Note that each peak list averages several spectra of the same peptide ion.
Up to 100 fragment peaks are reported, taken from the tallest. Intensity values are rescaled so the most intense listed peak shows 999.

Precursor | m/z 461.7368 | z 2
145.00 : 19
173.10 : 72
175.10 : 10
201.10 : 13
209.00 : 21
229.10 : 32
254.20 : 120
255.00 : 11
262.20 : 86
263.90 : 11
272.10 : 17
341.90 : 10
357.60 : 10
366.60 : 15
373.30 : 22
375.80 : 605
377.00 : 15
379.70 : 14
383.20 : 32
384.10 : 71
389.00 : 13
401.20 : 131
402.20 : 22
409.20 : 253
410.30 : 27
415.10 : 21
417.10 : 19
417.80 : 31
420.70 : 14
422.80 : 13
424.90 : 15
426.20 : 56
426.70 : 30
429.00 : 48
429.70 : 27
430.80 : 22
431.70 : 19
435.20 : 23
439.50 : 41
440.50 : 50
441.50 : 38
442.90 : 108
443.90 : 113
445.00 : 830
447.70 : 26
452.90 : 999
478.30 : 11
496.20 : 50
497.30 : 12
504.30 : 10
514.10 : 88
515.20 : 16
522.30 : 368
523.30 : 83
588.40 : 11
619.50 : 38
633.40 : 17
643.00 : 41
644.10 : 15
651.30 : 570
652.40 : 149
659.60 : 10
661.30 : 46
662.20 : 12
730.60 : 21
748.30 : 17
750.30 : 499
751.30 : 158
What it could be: {"ATVEIM[Oxidation]SR": "99%"}
Chemical formula: C37H67N11O14S; Intensity explained: 68%; Bonds covered: 6 of 7; Organism: Rattus norvegicus; Order taken from the database: S7-R8
Ion assignments:
262.20	y2
409.20	y3
522.30	y4
651.30	y5
750.30	y6
375.80	y6²⁺
426.20	y7²⁺
173.10	b2
401.20	b4
661.30	b6
254.20	b3-H2O
383.20	b4-H2O
496.20	b5-H2O
373.30	a4
452.90	p-H2O²⁺
402.20	b4 iso1
410.30	y3 iso1
497.30	b5-H2O iso1
523.30	y4 iso1
652.40	y5 iso1
662.20	b6 iso1
751.30	y6 iso1

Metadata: Organism: Rattus norvegicus. Precursors were fragmented using CID. Fragment masses are of low resolution, good to about 0.5 m/z.